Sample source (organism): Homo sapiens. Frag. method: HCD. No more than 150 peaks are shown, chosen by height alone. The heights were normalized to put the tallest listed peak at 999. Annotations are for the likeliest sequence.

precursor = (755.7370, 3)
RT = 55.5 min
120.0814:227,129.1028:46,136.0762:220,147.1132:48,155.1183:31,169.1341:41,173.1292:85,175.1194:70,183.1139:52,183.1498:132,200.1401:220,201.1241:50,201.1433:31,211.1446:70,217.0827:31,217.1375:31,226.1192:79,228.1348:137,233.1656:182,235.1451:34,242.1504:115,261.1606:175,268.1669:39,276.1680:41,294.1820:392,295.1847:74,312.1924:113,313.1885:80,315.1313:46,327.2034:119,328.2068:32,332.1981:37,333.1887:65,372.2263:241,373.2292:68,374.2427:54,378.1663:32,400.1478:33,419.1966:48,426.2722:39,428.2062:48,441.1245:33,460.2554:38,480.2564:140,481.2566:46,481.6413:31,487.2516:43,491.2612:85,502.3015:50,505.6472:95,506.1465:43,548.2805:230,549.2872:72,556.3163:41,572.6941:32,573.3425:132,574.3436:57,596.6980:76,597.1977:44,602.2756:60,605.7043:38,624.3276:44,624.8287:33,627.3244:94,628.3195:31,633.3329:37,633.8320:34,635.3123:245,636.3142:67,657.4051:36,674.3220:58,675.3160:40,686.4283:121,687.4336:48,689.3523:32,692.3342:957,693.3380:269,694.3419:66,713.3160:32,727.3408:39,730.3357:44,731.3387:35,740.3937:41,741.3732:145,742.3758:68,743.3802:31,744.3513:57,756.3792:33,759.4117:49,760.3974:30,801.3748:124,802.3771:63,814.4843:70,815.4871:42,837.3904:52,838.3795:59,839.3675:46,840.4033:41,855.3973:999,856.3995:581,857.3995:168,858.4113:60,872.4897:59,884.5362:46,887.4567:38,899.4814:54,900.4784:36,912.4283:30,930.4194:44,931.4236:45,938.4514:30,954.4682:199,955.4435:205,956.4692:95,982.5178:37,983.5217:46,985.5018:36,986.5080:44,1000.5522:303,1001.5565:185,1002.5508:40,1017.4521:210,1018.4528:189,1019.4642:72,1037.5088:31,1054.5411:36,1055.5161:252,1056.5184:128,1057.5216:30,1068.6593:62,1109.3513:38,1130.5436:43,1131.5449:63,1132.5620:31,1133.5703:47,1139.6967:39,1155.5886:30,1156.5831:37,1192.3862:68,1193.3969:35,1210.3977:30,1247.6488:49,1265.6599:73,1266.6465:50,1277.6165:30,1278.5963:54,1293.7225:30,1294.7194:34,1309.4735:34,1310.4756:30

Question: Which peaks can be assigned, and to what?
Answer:
120.0814 immonium F
136.0762 immonium Y
173.1292 int. TV-CO
175.1194 y(1)
183.1139 int. TV-H2O
183.1498 int. PL-CO
201.1241 int. TV
211.1446 int. PL
233.1656 a(2)
242.1504 int. LQ
261.1606 b(2)
276.1680 y(2)
294.1820 int. PLT-H2O
295.1847 int. PLT-H2O 13C
312.1924 int. PLT
313.1885 int. LQA
315.1313 int. QGE
374.2427 b(3)
419.1966 y(8)-H2O(2+)
426.2722 int. ILQA
428.2062 y(8)(2+)
491.2612 y(4)
502.3015 b(4)
548.2805 y(5)
549.2872 y(5) 13C
556.3163 b(5)-NH3
573.3425 b(5)
574.3436 b(5) 13C
624.3276 y(12)-H2O(2+)
624.8287 y(12)-H2O(2+) 13C
633.3329 y(12)(2+)
633.8320 y(12)(2+) 13C
635.3123 y(6)
636.3142 y(6) 13C
674.3220 y(7)-H2O
675.3160 y(7)-NH3
686.4283 b(6)
687.4336 b(6) 13C
692.3342 y(7)
693.3380 y(7) 13C
694.3419 y(7) 13C2
814.4843 b(7)
815.4871 b(7) 13C
837.3904 y(8)-H2O
838.3795 y(8)-NH3
855.3973 y(8)
856.3995 y(8) 13C
857.3995 y(8) 13C2
954.4682 y(9)
983.5217 b(9)-NH3
1000.5522 b(9)
1001.5565 b(9) 13C
1002.5508 b(9) 13C2
1037.5088 y(10)-H2O
1055.5161 y(10)
1056.5184 y(10) 13C
1057.5216 y(10) 13C2
1247.6488 y(12)-H2O
1265.6599 y(12)
1293.7225 b(12)-H2O
1294.7194 b(12)-NH3

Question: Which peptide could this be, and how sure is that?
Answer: FILQALQGEPLTVYGSGSQTR
Est. probability: 0.99

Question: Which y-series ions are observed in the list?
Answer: y1, y2, y4, y5, y6, y7, y8, y9, y10 and y12.

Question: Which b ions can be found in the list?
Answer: b2, b3, b4, b5, b6, b7 and b9.